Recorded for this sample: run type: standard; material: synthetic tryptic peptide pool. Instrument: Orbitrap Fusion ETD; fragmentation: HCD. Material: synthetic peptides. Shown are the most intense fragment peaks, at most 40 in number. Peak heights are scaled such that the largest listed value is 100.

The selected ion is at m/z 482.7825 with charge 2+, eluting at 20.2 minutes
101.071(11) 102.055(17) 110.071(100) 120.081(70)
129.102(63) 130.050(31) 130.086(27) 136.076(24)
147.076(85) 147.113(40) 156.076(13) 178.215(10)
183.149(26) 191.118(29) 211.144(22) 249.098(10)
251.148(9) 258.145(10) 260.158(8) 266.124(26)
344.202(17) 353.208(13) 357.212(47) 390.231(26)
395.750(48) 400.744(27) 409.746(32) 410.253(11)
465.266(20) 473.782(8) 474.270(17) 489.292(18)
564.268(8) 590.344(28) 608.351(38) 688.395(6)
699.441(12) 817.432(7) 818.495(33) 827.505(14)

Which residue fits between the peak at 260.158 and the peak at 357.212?
Subtraction gives 97.054, which matches the residue mass of proline (P) (97.053).

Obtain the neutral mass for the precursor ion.
The expression (m/z − 1.00728) × 2 evaluates to 963.550 Da.

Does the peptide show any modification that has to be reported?
None.

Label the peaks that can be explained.
y1: 147.08
y2: 260.16
y3: 357.21
y6: 699.44
y7: 827.51
b2: 266.12
b5: 608.35
b6^2+: 353.21
b7: 818.50
b7^2+: 409.75
y1-NH3: 130.05
b2-NH3: 249.10
b4-H2O: 489.29
b5-H2O: 590.34
b6-H2O^2+: 344.20
b7-H2O^2+: 400.74
p-H2O^2+: 473.78
p-NH3^2+: 474.27
int PL-CO: 183.15
int PL: 211.14
imm. Q: 101.07
imm. H: 110.07
b7^2+ isotope: 410.25

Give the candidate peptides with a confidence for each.
1) HQKLTPLQ (prob. 99%)